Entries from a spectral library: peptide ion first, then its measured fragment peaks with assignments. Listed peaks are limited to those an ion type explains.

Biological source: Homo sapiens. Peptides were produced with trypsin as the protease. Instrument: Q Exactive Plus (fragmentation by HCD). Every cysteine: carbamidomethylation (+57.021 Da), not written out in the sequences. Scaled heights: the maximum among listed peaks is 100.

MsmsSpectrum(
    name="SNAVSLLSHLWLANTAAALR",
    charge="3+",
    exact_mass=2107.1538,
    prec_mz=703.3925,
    peakList=[(110.0714, 41, "imm(H)"), (159.0914, 29, "imm(W)"), (175.1187, 19, "y1"), (185.0553, 14, "b2-NH3"), (201.1232, 23, "SL internal"), (202.0820, 100, "b2"), (225.0983, 11, "SH internal"), (251.1500, 12, "HL internal"), (258.1444, 11, "AVS internal"), (273.1189, 73, "b3"), (338.1824, 22, "LSH internal"), (372.1857, 8, "b4"), (430.2767, 19, "y4"), (501.3144, 24, "y5"), (602.3633, 16, "y6"), (716.4034, 32, "y7"), (770.4211, 9, "y8-NH3"), (787.4424, 57, "y8"), (868.9967, 14, "y16 2+"), (900.5258, 43, "y9"), (1022.5634, 14, "b10"), (1086.6058, 55, "y10"), (1199.6895, 28, "y11")]
)
Probability correct: 99%

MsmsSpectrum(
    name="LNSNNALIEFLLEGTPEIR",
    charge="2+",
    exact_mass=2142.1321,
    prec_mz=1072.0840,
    peakList=[(120.0808, 41, "imm(F)"), (175.1187, 30, "y1"), (199.1802, 13, "LI-CO internal"), (202.0824, 17, "NS internal"), (227.1747, 18, "LI internal"), (228.1342, 23, "b2"), (288.2027, 26, "y2"), (299.1702, 11, "NAL internal"), (316.1272, 16, "NSN internal"), (387.1613, 14, "SNNA internal"), (497.2724, 12, "y4-NH3"), (514.2993, 70, "y4"), (526.2288, 12, "b5-NH3"), (597.2594, 26, "b6-NH3"), (672.3676, 80, "y6"), (710.3470, 26, "b7-NH3"), (801.4100, 46, "y7"), (914.4954, 65, "y8"), (1027.5745, 41, "y9"), (1174.6493, 59, "y10"), (1303.6909, 100, "y11"), (1416.7852, 76, "y12"), (1529.8623, 49, "y13")]
)
Probability correct: 90%

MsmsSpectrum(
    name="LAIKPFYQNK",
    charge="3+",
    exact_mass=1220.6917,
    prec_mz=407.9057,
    peakList=[(101.0713, 2, "imm(Q)"), (120.0809, 19, "imm(F)"), (129.1023, 100, "y1-H2O"), (130.0863, 5, "y1-NH3"), (136.0756, 9, "imm(Y)"), (147.1127, 10, "y1"), (157.1335, 26, "a2"), (185.1286, 6, "b2"), (261.1561, 6, "y2"), (371.2044, 4, "y3-H2O"), (372.1866, 5, "y3-NH3"), (389.2157, 4, "y3"), (398.7029, 4, "y6 2+"), (454.2384, 3, "y7-NH3 2+"), (462.7502, 6, "y7 2+"), (536.2475, 5, "PFYQ internal"), (552.2774, 11, "y4"), (699.3439, 5, "y5"), (779.3748, 6, "y6-NH3"), (796.3978, 43, "y6"), (924.4910, 4, "y7")]
)
Probability correct: 99%

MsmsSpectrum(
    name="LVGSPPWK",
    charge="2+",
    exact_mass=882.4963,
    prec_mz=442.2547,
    peakList=[(129.1022, 100, "y1-H2O"), (130.0861, 30, "y1-NH3"), (147.1126, 43, "y1"), (159.0909, 19, "imm(W)"), (185.1645, 86, "a2"), (213.1586, 16, "b2"), (430.2471, 14, "y3"), (527.2973, 77, "y4"), (653.3365, 57, "y6-H2O"), (671.3494, 42, "y6"), (770.4267, 20, "y7")]
)
Probability correct: 99%

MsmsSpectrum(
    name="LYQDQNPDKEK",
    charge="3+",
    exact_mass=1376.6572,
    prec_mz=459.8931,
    peakList=[(101.0714, 14, "imm(Q)"), (102.0552, 28, "imm(E)"), (129.1022, 93, "y1-H2O"), (130.0862, 39, "y1-NH3"), (136.0756, 100, "imm(Y)"), (147.1126, 63, "y1"), (249.1596, 35, "a2"), (258.1440, 10, "y2-H2O"), (276.1560, 6, "y2"), (277.1539, 7, "b2"), (341.1827, 6, "PDK internal"), (404.2515, 11, "y3"), (421.2097, 5, "y7-NH3 2+"), (470.2235, 6, "PDKE internal"), (542.2567, 9, "y9-H2O 2+"), (616.3317, 24, "y5"), (730.3675, 6, "y6"), (973.4600, 11, "y8")]
)
Probability correct: 99%

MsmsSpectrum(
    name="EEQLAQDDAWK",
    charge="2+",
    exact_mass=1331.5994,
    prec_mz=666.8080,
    peakList=[(101.0714, 32, "imm(Q)"), (102.0551, 39, "a1"), (129.1022, 100, "y1-H2O"), (130.0861, 36, "y1-NH3"), (147.1126, 52, "y1"), (159.0916, 11, "imm(W)"), (231.0971, 11, "a2"), (241.0811, 18, "b2-H2O"), (259.0909, 7, "b2"), (333.1907, 19, "y2"), (369.1397, 45, "b3-H2O"), (387.1505, 10, "b3"), (404.2321, 9, "y3"), (430.1550, 9, "AQDD internal"), (519.2544, 9, "y4"), (634.2853, 11, "y5"), (762.3373, 10, "y6"), (833.3784, 39, "y7"), (946.4600, 15, "y8")]
)
Probability correct: 99%